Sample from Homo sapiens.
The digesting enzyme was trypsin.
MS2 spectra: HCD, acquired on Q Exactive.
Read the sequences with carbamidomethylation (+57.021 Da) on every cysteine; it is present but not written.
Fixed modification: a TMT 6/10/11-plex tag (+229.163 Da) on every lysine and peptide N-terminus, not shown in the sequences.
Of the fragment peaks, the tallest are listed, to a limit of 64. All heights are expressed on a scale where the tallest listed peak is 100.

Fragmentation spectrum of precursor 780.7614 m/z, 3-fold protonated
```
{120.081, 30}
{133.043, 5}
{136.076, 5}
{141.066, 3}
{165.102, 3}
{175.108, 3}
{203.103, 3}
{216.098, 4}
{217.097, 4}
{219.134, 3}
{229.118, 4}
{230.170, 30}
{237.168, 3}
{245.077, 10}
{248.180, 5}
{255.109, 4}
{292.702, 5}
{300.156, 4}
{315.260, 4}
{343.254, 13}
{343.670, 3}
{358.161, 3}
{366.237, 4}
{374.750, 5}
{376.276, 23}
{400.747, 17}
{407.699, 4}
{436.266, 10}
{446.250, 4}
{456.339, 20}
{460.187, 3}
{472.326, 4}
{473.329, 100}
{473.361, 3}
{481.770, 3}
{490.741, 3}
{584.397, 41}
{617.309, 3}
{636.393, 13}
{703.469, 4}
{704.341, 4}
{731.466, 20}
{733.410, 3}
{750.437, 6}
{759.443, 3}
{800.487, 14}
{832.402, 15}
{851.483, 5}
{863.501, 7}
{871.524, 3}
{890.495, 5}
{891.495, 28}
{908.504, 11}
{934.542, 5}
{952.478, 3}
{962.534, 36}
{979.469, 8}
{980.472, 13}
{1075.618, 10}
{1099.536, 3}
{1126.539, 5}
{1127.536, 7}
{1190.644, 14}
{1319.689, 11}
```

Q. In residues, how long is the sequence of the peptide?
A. Residue count: 16.

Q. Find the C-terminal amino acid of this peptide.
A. Lysine (K).

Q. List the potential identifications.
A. LIQFCAIDELGTNYPK
Estimated confidence: confident, 99%
Lower-ranked matches: nothing close

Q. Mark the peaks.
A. y2 = 473.329, b3 = 584.397, b6 = 962.534, Imm-F = 120.081, cleaved tag = 230.170, b5 = 891.495, y1 = 376.276, b4 = 731.466, b2 = 456.339, b8 = 1190.644, b1 = 343.254, y3 = 636.393, y6 = 908.504, b9 = 1319.689, b7 = 1075.618, int DE = 245.077, a5 = 863.501, y4 = 750.437, y6-H2O = 890.495, Imm-Y = 136.076, y5 = 851.483, Imm-C(cam) = 133.043, a6 = 934.542, int ID = 229.118, int AID = 300.156, int TN = 216.098, a1 = 315.260, a4 = 703.469, y4-NH3 = 733.410, int IDE = 358.161, int CAID = 460.187, y2++ = 237.168